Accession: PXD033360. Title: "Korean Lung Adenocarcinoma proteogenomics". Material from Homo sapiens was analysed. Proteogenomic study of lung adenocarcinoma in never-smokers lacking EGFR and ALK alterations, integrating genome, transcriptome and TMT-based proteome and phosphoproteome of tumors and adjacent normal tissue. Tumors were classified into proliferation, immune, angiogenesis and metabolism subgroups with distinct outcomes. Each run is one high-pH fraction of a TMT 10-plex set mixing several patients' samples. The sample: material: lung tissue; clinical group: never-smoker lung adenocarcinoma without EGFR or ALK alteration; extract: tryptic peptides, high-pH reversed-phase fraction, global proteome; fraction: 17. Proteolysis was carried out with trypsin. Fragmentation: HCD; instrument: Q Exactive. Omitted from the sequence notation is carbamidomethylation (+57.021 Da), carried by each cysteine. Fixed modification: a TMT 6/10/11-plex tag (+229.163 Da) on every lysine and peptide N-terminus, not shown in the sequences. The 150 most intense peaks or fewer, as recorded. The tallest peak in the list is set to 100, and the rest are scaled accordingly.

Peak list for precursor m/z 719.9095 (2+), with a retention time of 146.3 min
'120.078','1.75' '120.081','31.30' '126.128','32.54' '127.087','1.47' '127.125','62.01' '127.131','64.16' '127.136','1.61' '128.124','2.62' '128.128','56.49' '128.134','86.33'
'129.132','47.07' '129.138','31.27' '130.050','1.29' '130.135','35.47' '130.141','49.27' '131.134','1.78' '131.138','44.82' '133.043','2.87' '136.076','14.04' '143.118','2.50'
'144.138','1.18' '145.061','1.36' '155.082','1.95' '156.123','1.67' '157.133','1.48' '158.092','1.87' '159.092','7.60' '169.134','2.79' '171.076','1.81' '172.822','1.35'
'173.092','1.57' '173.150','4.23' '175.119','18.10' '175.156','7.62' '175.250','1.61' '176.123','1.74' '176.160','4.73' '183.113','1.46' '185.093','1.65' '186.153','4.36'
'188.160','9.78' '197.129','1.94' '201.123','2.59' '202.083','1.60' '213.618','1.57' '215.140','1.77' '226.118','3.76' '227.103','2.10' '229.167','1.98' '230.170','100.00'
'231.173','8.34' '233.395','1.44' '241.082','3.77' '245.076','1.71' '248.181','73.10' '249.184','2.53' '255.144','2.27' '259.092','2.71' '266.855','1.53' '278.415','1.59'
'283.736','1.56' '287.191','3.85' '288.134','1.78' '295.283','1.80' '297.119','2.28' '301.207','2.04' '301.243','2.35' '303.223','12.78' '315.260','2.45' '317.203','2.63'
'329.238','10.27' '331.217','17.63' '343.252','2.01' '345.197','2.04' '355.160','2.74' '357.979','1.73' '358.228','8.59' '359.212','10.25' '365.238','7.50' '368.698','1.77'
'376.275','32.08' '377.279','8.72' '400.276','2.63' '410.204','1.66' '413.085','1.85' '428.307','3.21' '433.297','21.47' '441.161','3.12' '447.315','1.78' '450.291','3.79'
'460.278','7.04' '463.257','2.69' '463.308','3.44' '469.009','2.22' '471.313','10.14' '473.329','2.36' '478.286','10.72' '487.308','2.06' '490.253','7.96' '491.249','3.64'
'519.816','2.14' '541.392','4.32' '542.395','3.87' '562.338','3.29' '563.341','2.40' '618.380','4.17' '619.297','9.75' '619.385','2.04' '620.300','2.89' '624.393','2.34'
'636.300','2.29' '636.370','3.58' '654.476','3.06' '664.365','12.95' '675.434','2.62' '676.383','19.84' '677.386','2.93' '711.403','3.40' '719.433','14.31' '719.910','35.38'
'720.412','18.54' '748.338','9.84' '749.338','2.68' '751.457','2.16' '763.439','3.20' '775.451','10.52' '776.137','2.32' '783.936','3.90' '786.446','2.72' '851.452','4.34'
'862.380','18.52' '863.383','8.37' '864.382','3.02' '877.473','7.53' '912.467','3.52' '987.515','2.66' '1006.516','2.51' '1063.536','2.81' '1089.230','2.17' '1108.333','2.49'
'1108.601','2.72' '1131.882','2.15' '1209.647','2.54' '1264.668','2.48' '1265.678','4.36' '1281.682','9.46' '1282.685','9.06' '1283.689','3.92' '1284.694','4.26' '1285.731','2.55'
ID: TFWVNEGK
Probability correct: 99%
Modified residues: only the fixed ones
Formula: C62[13C]8H105N13[15N]2O17
Monoisotopic mass: 1437.8022 Da
Error: +1.6 ppm
Explained intensity: 65%
Cleavages seen: 7 of 7
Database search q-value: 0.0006
Source protein: Obscurin-like protein 1 (OBSL1, O75147)
Position in protein: 254-261
Taxon: Homo sapiens
Neutral mass: 1437.804 Da
Order not shown by the fragments: none
Ion assignments: y1 = 376.275, y2 = 433.297, y3 = 562.338, y4 = 676.383, y5 = 775.451, y7 = 1108.601, b1 = 331.217, b2 = 478.286, b3 = 664.365, b4 = 763.439, b5 = 877.473, b6 = 1006.516, b7 = 1063.536, b2-H2O = 460.278, a1 = 303.223, a2 = 450.291, a3 = 636.370, parent++ = 719.910, F immonium = 120.081, W immonium = 159.092, tag ion = 230.170, tag reporter = 126.128, tag reporter = 127.125, tag reporter = 127.131, tag reporter = 127.136, tag reporter = 128.124, tag reporter = 128.128, tag reporter = 128.134, tag reporter = 129.132, tag reporter = 129.138, tag reporter = 130.135, tag reporter = 130.141, tag reporter = 131.134, tag reporter = 131.138, tag ion isotope = 231.173, y1 isotope = 377.279, y3 isotope = 563.341, y4 isotope = 677.386, parent++ isotope = 720.412